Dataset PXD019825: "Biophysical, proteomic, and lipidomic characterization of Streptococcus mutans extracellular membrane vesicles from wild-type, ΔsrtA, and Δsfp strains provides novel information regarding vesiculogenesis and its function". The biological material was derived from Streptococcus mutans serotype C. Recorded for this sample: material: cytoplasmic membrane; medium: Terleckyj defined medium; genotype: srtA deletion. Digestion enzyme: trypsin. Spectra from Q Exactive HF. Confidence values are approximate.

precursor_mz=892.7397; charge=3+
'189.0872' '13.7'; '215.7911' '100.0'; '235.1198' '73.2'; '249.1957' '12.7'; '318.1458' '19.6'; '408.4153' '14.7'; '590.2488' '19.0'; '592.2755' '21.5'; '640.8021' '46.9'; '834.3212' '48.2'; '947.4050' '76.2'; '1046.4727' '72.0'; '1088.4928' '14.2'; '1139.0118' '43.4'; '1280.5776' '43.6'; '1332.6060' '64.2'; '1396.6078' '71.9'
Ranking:
- STFTGADNIAM[+15.9949]RDPHVIEDENGDR (90%)
Monoisotopic mass: 2675.1882 Da
Share of listed intensity explained: 67%
Cleavages seen: 7 of 23
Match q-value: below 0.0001
Protein: Levansucrase (ftf, P11701)
Protein's organism: Streptococcus mutans
Residues whose order the peaks leave open: S1-T2, F3-D13, E18-D19, E20-R24
Fragment assignments:
189.0872,b(2)
235.1198,internal PH
318.1458,b(3)-H2O
590.2488,y(5)
592.2755,y(10)++
640.8021,y(11)++
834.3212,y(7)
947.4050,y(8)
1046.4727,y(9)
1280.5776,y(11)
1396.6078,b(13)